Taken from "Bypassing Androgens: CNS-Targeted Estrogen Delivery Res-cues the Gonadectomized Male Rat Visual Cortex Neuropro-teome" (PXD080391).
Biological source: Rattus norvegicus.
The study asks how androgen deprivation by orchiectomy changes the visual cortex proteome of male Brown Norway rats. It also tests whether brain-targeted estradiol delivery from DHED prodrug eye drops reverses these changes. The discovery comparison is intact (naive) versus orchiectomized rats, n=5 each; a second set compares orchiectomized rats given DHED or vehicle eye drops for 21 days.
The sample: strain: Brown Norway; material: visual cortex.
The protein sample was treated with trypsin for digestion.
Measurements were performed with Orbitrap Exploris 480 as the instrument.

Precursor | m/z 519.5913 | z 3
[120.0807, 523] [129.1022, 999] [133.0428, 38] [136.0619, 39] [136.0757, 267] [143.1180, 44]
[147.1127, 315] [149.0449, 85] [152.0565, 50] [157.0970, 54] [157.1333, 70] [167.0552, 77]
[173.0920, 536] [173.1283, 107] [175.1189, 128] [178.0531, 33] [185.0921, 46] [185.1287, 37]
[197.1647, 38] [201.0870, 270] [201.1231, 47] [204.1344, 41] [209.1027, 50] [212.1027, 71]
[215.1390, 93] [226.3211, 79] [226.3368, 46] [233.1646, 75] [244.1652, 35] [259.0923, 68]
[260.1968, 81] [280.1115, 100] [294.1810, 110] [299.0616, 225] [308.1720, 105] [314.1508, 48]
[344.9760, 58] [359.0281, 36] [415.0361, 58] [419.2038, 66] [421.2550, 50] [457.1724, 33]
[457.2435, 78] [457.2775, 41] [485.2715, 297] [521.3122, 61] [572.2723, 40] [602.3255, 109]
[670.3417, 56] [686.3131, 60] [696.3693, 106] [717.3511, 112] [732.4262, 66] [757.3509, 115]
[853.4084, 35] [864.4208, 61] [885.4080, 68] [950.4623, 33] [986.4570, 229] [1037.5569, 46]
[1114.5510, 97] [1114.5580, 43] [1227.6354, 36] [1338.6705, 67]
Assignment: AEELKTQANDYFK
Match confidence: secure, 99%
Modified residues: none
Formula: C69H105N17O24
Calculated mass: 1555.7518 Da
Precursor error: +0.1 ppm
Share of listed intensity explained: 53%
Bonds covered: 11 of 12
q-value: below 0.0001
Observed mass: 1555.752 Da
Ion assignments: 120.0807 [immonium F], 129.1022 [y1-H2O], 136.0757 [immonium Y], 147.1127 [y1], 173.0920 [a2], 201.0870 [b2], 294.1810 [y2], 457.2435 [y3], 572.2723 [y4], 686.3131 [y5], 757.3509 [y6], 885.4080 [y7], 986.4570 [y8], 1114.5510 [y9], 1227.6354 [y10], 1338.6705 [y11-H2O]